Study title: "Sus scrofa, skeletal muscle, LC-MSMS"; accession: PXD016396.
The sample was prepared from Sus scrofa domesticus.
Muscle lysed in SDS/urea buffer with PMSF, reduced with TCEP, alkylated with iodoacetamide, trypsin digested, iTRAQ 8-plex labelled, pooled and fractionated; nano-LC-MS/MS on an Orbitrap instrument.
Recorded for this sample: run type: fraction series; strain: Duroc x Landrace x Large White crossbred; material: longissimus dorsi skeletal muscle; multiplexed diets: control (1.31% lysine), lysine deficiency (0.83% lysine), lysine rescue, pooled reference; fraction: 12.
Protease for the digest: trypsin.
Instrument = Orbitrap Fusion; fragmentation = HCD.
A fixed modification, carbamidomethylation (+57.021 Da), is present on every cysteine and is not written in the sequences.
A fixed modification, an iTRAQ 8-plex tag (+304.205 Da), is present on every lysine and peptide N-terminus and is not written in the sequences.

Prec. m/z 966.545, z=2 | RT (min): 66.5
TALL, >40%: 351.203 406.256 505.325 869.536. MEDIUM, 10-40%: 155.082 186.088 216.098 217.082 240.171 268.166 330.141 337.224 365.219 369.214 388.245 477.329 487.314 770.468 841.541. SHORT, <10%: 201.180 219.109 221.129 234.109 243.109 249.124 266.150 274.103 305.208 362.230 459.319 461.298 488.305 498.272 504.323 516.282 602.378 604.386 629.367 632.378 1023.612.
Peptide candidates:
1. TVPPAVPGITFLSGGQS | 0.80
Precursor neutral mass: 1931.075 Da
Peak annotations: internal PG = 155.082; internal GQ = 186.088; y2-H2O = 216.098; y2-NH3 = 217.082; internal TF-CO = 221.129; y2 = 234.109; internal GGQ = 243.109; internal TF = 249.124; internal PPA = 266.150; internal PAV = 268.166; y3-NH3 = 274.103; y4-H2O = 330.141; internal VPPA = 365.219; internal PGIT = 369.214; b1 = 406.256; a2 = 477.329; b2-H2O = 487.314; b2 = 505.325; internal PGITF = 516.282; b3 = 602.378; internal PGITFL = 629.367; b5 = 770.468; a6 = 841.541; b6 = 869.536; b8 = 1023.612